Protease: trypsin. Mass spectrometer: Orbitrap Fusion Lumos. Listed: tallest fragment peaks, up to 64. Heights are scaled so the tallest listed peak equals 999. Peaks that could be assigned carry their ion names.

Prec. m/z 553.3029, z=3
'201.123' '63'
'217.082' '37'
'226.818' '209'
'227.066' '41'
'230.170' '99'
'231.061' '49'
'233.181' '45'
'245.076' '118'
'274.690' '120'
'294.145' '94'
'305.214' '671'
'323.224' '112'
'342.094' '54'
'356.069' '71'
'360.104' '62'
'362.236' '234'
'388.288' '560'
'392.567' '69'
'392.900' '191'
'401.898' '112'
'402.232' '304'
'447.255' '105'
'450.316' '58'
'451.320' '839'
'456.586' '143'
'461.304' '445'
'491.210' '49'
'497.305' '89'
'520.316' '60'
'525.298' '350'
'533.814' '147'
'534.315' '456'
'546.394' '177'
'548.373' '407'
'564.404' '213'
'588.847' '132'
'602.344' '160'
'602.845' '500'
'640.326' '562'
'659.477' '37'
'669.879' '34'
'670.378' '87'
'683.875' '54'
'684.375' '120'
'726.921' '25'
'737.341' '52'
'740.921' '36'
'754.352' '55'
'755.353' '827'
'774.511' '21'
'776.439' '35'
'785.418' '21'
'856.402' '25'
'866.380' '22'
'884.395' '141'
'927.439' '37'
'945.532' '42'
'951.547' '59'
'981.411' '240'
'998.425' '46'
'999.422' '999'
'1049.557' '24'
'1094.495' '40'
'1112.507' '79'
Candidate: no reliable match
Measured neutral mass: 1656.887 Da